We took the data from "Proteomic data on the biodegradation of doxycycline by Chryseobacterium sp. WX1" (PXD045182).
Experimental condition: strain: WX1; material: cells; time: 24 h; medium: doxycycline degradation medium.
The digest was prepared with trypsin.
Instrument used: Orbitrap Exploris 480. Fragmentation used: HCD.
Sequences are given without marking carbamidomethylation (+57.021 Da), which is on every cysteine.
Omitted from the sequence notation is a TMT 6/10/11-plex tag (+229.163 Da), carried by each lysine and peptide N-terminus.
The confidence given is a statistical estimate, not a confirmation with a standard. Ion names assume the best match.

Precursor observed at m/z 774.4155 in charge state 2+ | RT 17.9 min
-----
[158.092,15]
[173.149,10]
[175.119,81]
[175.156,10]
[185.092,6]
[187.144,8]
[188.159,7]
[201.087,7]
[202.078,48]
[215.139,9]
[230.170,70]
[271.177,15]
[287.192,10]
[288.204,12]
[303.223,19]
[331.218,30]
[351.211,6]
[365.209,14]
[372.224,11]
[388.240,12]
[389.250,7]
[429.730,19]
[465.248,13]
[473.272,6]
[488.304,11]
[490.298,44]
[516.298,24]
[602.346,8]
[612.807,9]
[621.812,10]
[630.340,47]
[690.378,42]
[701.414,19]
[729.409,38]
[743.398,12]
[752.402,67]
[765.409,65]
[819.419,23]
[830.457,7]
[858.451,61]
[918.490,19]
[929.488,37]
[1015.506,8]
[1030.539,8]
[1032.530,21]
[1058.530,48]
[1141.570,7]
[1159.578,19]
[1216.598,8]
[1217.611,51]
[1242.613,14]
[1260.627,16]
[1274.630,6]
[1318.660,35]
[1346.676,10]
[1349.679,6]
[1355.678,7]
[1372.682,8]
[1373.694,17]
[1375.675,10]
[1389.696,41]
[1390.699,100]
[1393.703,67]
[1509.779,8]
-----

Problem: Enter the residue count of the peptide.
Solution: 12 amino acid residues.

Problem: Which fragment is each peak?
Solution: 175.119 = y1+ | 288.204 = y2+ | 389.250 = y3+ | 490.298 = y4+ | 690.378 = y6+ | 819.419 = y7+ | 918.490 = y8+ | 1032.530 = y9+ | 1217.611 = y11+ | 331.218 = b1+ | 388.240 = b2+ | 516.298 = b3+ | 630.340 = b4+ | 729.409 = b5+ | 858.451 = b6+ | 929.488 = b7+ | 1058.530 = b8+ | 1159.578 = b9+ | 1260.627 = b10+ | 158.092 = y1-NH3+ | 271.177 = y2-NH3+ | 372.224 = y3-NH3+ | 473.272 = y4-NH3+ | 1015.506 = y9-NH3+ | 1141.570 = b9-H2O+ | 1242.613 = b10-H2O+ | 303.223 = a1+ | 488.304 = a3+ | 602.346 = a4+ | 701.414 = a5+ | 830.457 = a6+ | 1030.539 = a8+ | 765.409 = precursor-H2O++ | 187.144 = int(TL-CO) | 201.087 = int(EA) | 215.139 = int(TL) | 230.170 = cleaved tag

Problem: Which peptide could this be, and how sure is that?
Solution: TGQNVEAETTLR
Assignment confidence: 0.99

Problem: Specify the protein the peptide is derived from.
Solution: 4-hydroxy-tetrahydrodipicolinate synthase (dapA, A0AAJ1R7M6, Chryseobacterium gambrini), residues 140 to 151.

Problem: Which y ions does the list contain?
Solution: y1, y2, y3, y4, y6, y7, y8, y9 and y11.

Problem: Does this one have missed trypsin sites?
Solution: No missed sites.

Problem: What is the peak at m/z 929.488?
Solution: You are looking at b7+ at m/z 929.488, which corresponds to the first 7 residues (TGQNVEA), charge 1+.